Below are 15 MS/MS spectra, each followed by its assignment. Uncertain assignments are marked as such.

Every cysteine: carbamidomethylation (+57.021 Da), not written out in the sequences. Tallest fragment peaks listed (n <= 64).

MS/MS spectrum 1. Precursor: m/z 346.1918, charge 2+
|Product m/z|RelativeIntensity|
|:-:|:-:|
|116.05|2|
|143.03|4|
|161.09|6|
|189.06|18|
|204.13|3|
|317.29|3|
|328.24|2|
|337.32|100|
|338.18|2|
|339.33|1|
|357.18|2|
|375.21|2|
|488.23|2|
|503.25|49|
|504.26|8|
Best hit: MGSVIGK (medium)
Interpreted peaks: y2+ +GK (204.13) | y3+ +I (317.29) | y5+ +SV (503.25) | b2+ +MG (189.06) | b4+ +SV (375.21) | b5+ +I (488.23) | b4-H2O+ (357.18) | a2+ (161.09) | p-H2O++ (337.32) | y5+ isotope (504.26)

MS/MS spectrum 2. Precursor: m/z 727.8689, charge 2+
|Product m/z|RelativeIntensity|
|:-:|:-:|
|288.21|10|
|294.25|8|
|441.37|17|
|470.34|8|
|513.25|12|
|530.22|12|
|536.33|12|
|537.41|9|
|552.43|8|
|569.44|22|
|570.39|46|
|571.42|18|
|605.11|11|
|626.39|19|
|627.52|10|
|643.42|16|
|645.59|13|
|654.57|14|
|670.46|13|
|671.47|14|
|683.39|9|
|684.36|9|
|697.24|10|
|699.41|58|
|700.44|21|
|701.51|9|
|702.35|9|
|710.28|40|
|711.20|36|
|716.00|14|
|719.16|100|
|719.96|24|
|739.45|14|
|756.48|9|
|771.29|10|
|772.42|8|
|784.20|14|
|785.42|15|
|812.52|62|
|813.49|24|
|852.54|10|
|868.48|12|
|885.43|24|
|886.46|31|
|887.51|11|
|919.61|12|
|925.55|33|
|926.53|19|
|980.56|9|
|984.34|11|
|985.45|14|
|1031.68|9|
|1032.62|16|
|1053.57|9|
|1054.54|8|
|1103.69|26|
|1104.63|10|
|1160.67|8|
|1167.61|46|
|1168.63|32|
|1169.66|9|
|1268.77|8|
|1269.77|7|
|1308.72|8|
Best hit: WTNQLLEEFFK (high)
Chemical formula: C70H99N15O19
Monoisotopic mass: 1453.7242 Da
Interpreted peaks: y2+ +FK (294.25) | y3+ +F (441.37) | y4+ +E (570.39) | y5+ +E (699.41) | y6+ +L (812.52) | y7+ +L (925.55) | y8+ +Q (1053.57) | y9+ +N (1167.61) | y10+ +T (1268.77) | b2+ +WT (288.21) | b4+ +NQ (530.22) | b5+ +L (643.42) | b6+ +L (756.48) | b7+ +E (885.43) | b10+ +EFF (1308.72) | b4-NH3+ (513.25) | b5-NH3+ (626.39) | b6-NH3+ (739.45) | b7-NH3+ (868.48) | p-H2O++ (719.16) | y4+ isotope (571.42) | b5-NH3+ isotope (627.52) | y5+ isotope (700.44) | y6+ isotope (813.49) | y7+ isotope (926.53) | y8+ isotope (1054.54) | y9+ isotope (1168.63) | y10+ isotope (1269.77)

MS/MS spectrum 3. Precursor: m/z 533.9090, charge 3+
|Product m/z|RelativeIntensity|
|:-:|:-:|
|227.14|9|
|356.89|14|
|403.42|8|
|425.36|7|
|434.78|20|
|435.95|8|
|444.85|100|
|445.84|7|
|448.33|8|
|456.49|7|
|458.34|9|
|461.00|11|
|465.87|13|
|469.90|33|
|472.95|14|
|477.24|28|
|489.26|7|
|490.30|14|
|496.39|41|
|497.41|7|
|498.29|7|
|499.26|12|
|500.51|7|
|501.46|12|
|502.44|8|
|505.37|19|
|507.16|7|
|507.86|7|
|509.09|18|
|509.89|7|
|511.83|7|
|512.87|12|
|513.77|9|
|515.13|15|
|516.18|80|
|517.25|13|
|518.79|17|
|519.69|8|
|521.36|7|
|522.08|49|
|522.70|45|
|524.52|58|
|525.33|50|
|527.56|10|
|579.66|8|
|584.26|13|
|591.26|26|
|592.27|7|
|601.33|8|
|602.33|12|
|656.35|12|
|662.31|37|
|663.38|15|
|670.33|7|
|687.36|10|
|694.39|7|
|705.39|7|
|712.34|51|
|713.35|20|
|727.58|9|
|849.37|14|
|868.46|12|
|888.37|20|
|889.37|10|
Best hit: TPQEQQPEAGEEEK (fairly high)
Chemical formula: C65H102N18O29
Monoisotopic mass: 1598.7060 Da
Interpreted peaks: y5+ (591.26) | y6+ +A (662.31) | y8+ +PE (888.37) | y8++ (444.85) | y9++ +Q (509.09) | b5+ (584.26) | b6+ +Q (712.34) | b8++ +PE (469.90) | b9++ +A (505.37) | b13++ (727.58) | b6-H2O+ (694.39) | b9-H2O++ (496.39) | y5+ isotope (592.27) | y6+ isotope (663.38) | b6+ isotope (713.35) | y8+ isotope (889.37)

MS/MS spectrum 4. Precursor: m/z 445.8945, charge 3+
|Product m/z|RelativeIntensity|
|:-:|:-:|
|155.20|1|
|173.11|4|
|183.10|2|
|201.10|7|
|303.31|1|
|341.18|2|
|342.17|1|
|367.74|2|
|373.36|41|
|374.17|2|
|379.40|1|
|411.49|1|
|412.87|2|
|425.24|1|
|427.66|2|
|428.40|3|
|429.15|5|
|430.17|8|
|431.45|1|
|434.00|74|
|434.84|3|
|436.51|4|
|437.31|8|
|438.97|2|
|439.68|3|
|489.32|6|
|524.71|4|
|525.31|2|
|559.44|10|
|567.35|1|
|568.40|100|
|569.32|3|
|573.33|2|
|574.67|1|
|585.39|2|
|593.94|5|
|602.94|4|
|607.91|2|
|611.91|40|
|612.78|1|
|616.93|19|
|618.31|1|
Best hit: LSSAVCQATDRK (high)
Chemical formula: C53H94N18O20S
Monoisotopic mass: 1334.6612 Da
Interpreted peaks: y7++ (439.68) | y8++ +V (489.32) | y9++ +A (524.71) | y10++ +S (568.40) | y11++ +S (611.91) | b2+ +LS (201.10) | y5-NH3+ (573.33) | y10-H2O++ (559.44) | b2-H2O+ (183.10) | a2+ (173.11) | a5+ (430.17) | b7++ or y10-H2O+++ (373.36)

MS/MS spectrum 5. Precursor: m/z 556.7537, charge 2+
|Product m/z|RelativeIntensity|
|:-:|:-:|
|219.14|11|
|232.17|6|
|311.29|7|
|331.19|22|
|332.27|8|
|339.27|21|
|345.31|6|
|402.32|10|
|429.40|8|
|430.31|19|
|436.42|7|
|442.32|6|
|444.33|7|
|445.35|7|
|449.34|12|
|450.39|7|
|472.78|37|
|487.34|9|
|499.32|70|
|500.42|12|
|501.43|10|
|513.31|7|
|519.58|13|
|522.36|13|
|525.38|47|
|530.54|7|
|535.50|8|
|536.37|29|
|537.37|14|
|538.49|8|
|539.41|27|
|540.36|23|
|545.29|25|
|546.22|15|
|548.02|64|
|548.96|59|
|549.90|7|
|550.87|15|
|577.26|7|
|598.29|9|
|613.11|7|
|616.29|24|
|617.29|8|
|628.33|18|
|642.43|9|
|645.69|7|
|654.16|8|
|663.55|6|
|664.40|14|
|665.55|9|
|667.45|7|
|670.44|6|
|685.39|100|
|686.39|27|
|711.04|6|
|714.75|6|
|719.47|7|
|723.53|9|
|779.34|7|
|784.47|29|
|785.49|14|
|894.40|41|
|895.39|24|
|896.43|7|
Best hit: FADDQGFGGAK (high)
Chemical formula: C49H69N13O17
Monoisotopic mass: 1111.4934 Da
Interpreted peaks: y6+ (536.37) | y7+ +Q (664.40) | y8+ +D (779.34) | y9+ +D (894.40) | b2+ +FA (219.14) | b4+ +DD (449.34) | b5+ +Q (577.26) | b6-H2O+ (616.29) | p-H2O++ (548.02) | y6+ isotope (537.37)

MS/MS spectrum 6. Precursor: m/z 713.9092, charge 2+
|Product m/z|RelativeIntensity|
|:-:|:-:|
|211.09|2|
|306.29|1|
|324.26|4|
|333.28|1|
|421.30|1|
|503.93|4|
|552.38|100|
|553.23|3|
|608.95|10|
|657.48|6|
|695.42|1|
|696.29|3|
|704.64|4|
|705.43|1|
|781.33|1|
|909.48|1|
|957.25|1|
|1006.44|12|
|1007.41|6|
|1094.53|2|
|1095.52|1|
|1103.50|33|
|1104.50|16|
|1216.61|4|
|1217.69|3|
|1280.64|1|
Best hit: LPLPPGAFSTLWK (high)
Chemical formula: C71H107N15O16
Monoisotopic mass: 1425.8020 Da
Interpreted peaks: y9+ (1006.44) | y9++ (503.93) | y10+ +P (1103.50) | y10++ (552.38) | y11+ +L (1216.61) | y11++ (608.95) | y12++ +P (657.48) | b2+ +LP (211.09) | b3+ +L (324.26) | b4+ +P (421.30) | b11+ (1094.53) | b12+ +W (1280.64) | y9+ isotope (1007.41) | b11+ isotope (1095.52) | y10+ isotope (1104.50) | y11+ isotope (1217.69)

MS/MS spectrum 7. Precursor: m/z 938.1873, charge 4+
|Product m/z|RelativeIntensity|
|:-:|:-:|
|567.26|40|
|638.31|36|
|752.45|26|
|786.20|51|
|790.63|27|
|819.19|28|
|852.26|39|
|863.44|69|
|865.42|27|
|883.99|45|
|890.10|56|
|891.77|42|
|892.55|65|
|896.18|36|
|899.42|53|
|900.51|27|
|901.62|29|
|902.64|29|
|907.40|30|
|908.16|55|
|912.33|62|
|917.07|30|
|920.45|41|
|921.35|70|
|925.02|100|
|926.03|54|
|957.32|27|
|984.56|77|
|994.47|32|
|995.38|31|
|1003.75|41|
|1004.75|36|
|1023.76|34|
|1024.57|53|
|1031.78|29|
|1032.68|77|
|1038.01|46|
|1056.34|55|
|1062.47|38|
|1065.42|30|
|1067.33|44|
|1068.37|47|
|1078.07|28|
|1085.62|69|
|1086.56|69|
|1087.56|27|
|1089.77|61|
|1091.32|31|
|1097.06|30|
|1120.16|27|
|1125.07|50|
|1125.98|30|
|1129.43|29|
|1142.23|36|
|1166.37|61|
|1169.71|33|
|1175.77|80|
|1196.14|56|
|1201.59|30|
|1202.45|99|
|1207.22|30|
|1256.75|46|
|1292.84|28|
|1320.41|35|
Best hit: APEMEDILWDSLTDSYTGFPMAITAENLAEQYK (fairly high)
Chemical formula: C167H249N37O57S2
Monoisotopic mass: 3748.7164 Da
Interpreted peaks: y4+ (567.26) | y5+ +A (638.31) | y7+ +NL (865.42) | y8+ +E (994.47) | y9+ +A (1065.42) | y10+ +T (1166.37) | y16++ (891.77) | y20++ (1125.07) | y21++ +T (1175.77) | b7+ (786.20) | b8+ +L (899.42) | b17++ (984.56) | b19++ +GF (1086.56) | b23++ (1292.84) | b8+ isotope (900.51)

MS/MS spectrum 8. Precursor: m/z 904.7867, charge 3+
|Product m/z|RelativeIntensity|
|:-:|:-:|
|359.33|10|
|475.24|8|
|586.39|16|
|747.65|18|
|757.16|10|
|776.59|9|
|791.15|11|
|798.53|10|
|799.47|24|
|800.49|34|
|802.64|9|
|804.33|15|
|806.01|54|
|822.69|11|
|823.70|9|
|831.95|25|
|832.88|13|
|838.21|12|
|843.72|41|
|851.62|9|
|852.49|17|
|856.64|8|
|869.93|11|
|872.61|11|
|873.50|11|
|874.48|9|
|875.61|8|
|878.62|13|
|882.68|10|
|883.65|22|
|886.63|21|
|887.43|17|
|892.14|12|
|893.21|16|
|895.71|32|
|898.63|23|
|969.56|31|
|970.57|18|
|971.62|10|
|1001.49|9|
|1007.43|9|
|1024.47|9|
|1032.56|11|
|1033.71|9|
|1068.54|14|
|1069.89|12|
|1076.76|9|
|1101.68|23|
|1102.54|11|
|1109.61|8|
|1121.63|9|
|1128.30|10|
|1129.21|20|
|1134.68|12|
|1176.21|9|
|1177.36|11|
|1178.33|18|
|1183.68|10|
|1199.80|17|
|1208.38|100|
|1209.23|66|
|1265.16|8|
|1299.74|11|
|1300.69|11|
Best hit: SPIPTM[+15.9949]ETKPWNMDVAVNVNLPSR (fairly high)
Chemical formula: C118H190N32O37S2
Monoisotopic mass: 2711.3411 Da
Interpreted peaks: y3+ +PSR (359.33) | y5+ +NL (586.39) | y7+ +NV (799.47) | y8+ +V (898.63) | y9+ +A (969.56) | y10+ +V (1068.54) | y11+ +D (1183.68) | y15++ (856.64) | y21++ (1208.38) | y21+++ (806.01) | y22+++ +I (843.72) | b9+ (1001.49) | b15++ (872.61) | y9+ isotope (970.57)

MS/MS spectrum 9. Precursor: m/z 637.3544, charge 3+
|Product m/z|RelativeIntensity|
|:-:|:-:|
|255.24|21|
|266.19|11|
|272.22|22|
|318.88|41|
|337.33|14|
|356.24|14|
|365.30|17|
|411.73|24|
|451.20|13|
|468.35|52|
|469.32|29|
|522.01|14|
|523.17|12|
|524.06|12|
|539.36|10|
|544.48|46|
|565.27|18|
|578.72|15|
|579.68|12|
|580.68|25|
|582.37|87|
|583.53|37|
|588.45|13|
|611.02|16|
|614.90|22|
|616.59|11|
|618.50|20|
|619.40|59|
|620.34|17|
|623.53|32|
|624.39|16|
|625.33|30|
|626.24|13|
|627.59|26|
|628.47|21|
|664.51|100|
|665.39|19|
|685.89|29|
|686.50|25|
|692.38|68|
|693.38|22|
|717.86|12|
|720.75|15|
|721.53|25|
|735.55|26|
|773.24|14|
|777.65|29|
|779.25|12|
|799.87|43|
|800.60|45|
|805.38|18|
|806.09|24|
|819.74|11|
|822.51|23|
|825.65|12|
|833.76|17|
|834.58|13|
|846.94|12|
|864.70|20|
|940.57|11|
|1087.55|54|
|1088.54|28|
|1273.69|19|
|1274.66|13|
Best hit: no confident match

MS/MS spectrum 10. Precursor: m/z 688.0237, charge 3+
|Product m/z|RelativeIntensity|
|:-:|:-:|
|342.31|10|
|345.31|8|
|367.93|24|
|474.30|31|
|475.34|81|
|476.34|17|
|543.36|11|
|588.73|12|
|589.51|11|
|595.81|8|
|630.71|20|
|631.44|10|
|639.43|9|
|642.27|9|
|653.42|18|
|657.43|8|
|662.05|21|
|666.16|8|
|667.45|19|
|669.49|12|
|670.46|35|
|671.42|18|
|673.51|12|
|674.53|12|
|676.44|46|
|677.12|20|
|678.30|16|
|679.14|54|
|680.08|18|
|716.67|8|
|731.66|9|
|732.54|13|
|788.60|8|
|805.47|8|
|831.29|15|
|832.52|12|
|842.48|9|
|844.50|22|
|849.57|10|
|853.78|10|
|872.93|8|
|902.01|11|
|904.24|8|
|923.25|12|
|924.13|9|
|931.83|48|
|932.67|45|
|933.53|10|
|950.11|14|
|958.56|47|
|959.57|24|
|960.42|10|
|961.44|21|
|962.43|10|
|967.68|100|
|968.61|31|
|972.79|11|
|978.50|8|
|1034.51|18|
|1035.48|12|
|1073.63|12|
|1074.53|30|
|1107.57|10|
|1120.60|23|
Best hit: no peptide assigned

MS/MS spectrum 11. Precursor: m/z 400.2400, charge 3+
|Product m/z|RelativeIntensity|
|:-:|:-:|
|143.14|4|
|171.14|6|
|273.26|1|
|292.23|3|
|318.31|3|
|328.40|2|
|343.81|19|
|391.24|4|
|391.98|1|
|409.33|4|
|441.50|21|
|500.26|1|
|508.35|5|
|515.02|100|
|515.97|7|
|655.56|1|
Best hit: no peptide assigned

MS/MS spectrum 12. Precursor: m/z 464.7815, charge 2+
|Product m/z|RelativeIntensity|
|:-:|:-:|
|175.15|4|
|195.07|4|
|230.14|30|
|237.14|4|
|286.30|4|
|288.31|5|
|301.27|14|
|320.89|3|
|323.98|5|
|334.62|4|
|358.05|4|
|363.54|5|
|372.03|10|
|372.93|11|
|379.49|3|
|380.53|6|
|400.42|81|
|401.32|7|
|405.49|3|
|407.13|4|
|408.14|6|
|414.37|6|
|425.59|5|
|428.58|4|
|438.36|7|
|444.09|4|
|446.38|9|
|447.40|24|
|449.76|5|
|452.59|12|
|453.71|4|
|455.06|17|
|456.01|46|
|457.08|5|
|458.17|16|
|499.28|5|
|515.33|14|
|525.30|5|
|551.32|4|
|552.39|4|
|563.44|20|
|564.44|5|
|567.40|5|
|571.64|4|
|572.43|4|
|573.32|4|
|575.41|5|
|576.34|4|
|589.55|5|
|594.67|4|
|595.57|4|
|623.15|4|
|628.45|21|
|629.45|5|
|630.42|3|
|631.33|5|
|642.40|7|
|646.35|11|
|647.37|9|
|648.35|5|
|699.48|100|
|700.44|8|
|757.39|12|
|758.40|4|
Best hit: TQALNLIR (fairly high)
Chemical formula: C40H73N13O12
Monoisotopic mass: 927.5502 Da
Interpreted peaks: y1+ +R (175.15) | y2+ +I (288.31) | y3+ +L (401.32) | y4+ +N (515.33) | y5+ +L (628.45) | y6+ +A (699.48) | b2+ +TQ (230.14) | b3+ +A (301.27) | p-H2O++ (456.01) | y5+ isotope (629.45) | y6+ isotope (700.44)

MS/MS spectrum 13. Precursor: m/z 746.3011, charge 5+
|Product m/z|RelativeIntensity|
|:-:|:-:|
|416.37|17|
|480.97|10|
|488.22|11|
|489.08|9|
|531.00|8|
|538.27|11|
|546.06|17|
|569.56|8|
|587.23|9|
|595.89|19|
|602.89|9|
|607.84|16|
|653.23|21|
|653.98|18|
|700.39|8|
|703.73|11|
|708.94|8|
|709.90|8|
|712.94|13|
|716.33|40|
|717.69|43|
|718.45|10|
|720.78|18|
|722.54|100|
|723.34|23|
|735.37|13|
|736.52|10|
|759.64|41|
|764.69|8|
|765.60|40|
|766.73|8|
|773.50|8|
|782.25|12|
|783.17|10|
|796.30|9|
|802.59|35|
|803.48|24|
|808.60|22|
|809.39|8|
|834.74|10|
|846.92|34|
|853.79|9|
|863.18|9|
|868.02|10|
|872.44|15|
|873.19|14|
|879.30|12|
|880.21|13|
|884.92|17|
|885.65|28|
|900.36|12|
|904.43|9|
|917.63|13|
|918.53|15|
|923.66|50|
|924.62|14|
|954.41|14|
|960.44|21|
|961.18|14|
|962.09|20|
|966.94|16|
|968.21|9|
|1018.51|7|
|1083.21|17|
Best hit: unassigned

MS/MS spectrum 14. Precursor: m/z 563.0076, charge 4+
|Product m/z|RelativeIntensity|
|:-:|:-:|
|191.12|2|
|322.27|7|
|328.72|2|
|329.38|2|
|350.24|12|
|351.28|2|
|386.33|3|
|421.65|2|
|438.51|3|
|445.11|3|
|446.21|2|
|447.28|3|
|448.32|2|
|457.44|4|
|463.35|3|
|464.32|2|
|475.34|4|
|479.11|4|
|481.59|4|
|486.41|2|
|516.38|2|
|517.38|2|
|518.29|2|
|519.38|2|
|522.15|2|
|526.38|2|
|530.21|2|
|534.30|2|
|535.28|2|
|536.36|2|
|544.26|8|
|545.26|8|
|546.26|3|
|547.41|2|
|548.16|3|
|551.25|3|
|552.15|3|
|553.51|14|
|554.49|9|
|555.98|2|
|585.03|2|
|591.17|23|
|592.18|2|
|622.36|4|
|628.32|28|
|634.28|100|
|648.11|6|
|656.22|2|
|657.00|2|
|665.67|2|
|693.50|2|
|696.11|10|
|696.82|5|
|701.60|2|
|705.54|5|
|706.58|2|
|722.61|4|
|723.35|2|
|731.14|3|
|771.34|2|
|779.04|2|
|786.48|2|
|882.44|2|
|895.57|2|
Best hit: unassigned

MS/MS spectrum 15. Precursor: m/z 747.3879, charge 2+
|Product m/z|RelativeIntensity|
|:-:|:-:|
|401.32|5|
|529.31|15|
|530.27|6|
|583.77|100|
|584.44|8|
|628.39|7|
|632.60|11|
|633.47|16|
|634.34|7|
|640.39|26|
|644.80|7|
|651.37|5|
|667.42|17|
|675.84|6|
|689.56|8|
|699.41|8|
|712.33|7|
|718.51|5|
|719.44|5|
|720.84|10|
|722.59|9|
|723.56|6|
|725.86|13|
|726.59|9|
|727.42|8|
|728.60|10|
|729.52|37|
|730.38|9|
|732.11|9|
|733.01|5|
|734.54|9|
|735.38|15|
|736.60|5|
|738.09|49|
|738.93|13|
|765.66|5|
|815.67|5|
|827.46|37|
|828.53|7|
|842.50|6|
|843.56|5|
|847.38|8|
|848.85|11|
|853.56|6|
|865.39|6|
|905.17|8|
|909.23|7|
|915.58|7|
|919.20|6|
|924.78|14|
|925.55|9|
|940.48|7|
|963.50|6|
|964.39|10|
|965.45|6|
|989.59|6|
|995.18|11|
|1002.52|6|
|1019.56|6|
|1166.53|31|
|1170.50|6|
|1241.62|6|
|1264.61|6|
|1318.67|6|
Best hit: DVLPELPEPDEIK (medium); else VEFDSSEAVQLLR with an M+1 precursor (very low)
Interpreted peaks (best match): y7+ (827.46) | y8+ +L (940.48) | y10+ +PE (1166.53) | y10++ (583.77) | y11++ +L (640.39) | b6+ (667.42) | y6-H2O+ (712.33) | p-H2O++ (738.09) | y7+ isotope (828.53)

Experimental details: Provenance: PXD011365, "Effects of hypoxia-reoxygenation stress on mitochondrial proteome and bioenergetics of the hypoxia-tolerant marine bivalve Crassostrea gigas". The sample originates from Magallana gigas. Proteolytic enzyme: trypsin. Fragment m/z values are accurate only to about 0.5.